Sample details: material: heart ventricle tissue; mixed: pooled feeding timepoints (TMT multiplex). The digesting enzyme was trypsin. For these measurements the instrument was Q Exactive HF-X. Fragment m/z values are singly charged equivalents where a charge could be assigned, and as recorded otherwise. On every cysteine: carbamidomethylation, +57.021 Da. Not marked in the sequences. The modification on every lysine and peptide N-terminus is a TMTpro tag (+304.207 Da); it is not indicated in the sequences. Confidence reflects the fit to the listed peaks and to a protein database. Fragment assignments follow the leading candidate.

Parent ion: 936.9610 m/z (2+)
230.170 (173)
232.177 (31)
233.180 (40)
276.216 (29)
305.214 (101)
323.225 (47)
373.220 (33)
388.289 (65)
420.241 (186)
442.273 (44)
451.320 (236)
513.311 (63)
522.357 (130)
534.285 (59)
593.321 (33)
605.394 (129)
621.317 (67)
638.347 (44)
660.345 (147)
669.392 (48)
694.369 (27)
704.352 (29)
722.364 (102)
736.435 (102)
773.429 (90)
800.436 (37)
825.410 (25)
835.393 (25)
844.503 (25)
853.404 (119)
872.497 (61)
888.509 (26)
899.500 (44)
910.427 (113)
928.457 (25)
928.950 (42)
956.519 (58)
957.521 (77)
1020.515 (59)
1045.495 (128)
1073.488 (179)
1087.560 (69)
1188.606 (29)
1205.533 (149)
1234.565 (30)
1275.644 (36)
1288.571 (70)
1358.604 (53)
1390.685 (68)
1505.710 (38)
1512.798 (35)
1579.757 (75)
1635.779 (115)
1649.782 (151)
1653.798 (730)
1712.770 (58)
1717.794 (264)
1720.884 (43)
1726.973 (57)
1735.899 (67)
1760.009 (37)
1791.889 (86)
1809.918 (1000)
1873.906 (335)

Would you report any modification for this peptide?
Yes (oxidation on M9).

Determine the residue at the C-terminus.
That is lysine (K).

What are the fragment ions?
305.214 whole tag
420.241 b1+
451.320 y1+
522.357 y2+
534.285 b2+
593.321 a3+
605.394 y3-CH4SO+
621.317 b3+
669.392 y3+
694.369 a4+
704.352 b4-H2O+
722.364 b4+
736.435 y4-CH4SO+
800.436 y4+
825.410 a5+
835.393 b5-H2O+
853.404 b5+
899.500 y5-CH4SO+
910.427 b6+
956.519 y6-CH4SO+
1020.515 y6+
1045.495 a7+
1073.488 b7+
1087.560 y7-CH4SO+
1188.606 y8-CH4SO+
1275.644 y9-CH4SO+
1358.604 b10-CH4SO+

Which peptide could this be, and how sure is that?
1. DNSTMGYMM(+15.99)AK	98%

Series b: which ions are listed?
b1, b2, b3, b4, b5, b6 and b7.

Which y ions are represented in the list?
y1, y2, y3, y4 and y6.

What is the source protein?
Heat shock protein HSP 90-beta (HSP90AB1, A0A9F2QX30), residues 618 to 628.

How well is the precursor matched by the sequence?
The expected m/z is 936.9611, making the error -0.1 ppm.